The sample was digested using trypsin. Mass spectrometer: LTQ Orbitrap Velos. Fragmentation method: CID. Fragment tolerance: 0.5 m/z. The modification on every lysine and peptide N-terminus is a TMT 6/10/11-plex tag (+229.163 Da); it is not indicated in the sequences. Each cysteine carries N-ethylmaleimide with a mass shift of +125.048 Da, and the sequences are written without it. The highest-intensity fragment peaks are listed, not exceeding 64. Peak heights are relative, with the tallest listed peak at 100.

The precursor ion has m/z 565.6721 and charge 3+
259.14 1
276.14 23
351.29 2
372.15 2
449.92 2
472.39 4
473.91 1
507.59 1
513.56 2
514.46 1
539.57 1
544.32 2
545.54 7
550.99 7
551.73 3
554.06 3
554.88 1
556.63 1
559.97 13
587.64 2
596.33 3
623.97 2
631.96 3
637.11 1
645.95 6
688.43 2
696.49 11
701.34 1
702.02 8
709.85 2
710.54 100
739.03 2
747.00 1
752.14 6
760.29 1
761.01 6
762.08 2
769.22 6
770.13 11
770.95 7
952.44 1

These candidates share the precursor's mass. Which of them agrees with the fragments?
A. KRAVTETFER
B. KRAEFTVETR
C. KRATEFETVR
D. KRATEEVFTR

Answer: B
Tally of matched b and y ions: 7 for A, 12 for B, 6 for C and 8 for D.

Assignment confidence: 99%
Annotation: 276.14 -> y2; 472.39 -> b4^2; 596.33 -> b6^2; 645.95 -> b7^2; 710.54 -> b8^2; 761.01 -> b9^2; 559.97 -> prec-H2O^3